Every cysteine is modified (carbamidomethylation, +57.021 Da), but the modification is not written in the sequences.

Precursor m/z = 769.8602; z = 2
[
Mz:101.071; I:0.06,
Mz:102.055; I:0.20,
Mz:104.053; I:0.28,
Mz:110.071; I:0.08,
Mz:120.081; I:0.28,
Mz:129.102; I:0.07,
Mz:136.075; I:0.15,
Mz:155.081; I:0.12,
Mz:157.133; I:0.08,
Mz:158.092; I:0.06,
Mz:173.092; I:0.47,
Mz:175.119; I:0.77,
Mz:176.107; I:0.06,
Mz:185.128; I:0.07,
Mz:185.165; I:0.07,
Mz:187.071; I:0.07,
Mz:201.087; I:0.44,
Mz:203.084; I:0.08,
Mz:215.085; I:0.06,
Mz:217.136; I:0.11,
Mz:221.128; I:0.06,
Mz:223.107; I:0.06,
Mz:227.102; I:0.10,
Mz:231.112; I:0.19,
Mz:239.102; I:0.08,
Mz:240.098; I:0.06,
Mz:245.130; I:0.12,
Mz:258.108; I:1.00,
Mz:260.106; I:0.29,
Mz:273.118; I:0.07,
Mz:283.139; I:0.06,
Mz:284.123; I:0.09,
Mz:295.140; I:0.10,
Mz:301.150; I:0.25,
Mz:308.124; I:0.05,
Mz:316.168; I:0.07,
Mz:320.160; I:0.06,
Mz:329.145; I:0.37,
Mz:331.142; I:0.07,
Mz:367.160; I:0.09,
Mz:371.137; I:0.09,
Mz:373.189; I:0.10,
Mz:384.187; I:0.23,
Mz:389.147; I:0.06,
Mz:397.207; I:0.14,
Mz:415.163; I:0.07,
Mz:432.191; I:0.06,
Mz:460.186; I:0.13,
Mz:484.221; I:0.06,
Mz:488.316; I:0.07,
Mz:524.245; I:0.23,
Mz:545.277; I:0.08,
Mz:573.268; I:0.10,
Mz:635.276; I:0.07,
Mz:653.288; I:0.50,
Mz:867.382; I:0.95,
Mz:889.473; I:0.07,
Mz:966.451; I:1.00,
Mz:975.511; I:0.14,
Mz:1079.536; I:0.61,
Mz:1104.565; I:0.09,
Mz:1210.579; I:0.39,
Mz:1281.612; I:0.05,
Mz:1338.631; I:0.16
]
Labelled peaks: 102.055 [immonium E], 104.053 [immonium M], 120.081 [immonium F], 158.092 [y1-NH3], 173.092 [a2], 175.119 [y1], 187.071 [internal EG], 201.087 [b2], 203.084 [internal AM], 217.136 [internal ML-CO], 240.098 [b3-H2O], 245.130 [internal ML], 258.108 [b3], 260.106 [internal GAM], 273.118 [y2-NH3], 301.150 [a4], 316.168 [internal AML], 329.145 [b4], 373.189 [internal GAML], 389.147 [internal EGAM], 432.191 [a5], 460.186 [b5], 524.245 [y4], 545.277 [a6], 573.268 [b6], 635.276 [y5-H2O], 653.288 [y5], 867.382 [y7], 966.451 [y8], 1079.536 [y9], 1210.579 [y10], 1281.612 [y11], 1338.631 [y12]
Putative IDs:
- AEGAMLVVDESFDR: 0.99
Molecular formula: C65H103N17O24S; Precursor error: -1.6 ppm; Bond coverage: 9 of 13; Organism: Bordetella bronchiseptica; Precursor neutral mass: 1537.706 Da

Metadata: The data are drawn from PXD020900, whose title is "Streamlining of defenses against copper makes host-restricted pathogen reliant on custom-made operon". Derived from Bordetella bronchiseptica. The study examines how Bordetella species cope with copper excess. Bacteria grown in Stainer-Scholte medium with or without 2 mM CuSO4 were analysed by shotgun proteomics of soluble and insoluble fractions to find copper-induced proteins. Sample details: material: cells; medium: Stainer-Scholte medium. Peptides were generated by digestion with trypsin. Tandem mass spectra were obtained on Q Exactive.